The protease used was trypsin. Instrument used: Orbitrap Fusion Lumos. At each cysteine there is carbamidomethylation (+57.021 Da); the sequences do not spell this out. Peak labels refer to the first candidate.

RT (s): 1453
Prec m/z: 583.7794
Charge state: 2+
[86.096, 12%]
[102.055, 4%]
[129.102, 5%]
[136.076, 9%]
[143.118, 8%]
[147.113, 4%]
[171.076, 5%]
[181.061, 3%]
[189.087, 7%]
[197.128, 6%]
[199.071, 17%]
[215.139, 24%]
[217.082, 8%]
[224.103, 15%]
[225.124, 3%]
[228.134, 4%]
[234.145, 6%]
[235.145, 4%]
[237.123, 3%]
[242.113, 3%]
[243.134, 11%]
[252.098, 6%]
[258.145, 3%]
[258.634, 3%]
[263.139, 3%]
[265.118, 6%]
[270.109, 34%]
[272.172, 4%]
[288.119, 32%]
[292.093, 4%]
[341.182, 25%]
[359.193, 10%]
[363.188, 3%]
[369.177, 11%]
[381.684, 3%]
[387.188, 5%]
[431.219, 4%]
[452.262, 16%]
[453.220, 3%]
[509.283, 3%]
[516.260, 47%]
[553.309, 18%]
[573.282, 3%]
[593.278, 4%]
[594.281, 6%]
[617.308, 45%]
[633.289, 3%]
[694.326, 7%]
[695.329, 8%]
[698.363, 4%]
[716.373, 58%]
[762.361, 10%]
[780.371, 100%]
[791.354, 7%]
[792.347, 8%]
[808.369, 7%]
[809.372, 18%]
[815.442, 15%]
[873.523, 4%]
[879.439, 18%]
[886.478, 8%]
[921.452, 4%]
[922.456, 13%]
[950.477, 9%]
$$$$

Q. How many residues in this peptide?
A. 10 residues long.

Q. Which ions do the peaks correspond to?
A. 272.172 (y2 +PR) | 516.260 (y4 +PM(ox)) | 617.308 (y5 +T) | 780.371 (y6 +Y) | 879.439 (y7 +V) | 950.477 (y8 +A) | 217.082 (b2 +ES) | 288.119 (b3 +A) | 387.188 (b4 +V) | 452.262 (y4-CH4SO) | 553.309 (y5-CH4SO) | 716.373 (y6-CH4SO) | 762.361 (y6-H2O) | 381.684 (y6-H2O++) | 815.442 (y7-CH4SO) | 431.219 (y7-H2O++) | 886.478 (y8-CH4SO) | 199.071 (b2-H2O) | 270.109 (b3-H2O) | 369.177 (b4-H2O) | 633.289 (b6-H2O) | 102.055 (a1) | 189.087 (a2) | 359.193 (a4) | 235.145 (int(VY-CO)) | 237.123 (int(YT-CO)) | 258.145 (int(SAV)) | 263.139 (int(VY)) | 265.118 (int(YT)) | 136.076 (imm(Y))

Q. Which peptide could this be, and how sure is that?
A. ESAVYTPM(ox)PR 0.99
Further peaks fit a co-eluting peptide: ELLNTTEESK (2+), giving 147.113 (y1) | 234.145 (y2) | 243.134 (b2) | 363.188 (y3) | 593.278 (y5) | 694.326 (y6) | 808.369 (y7) | 921.452 (y8)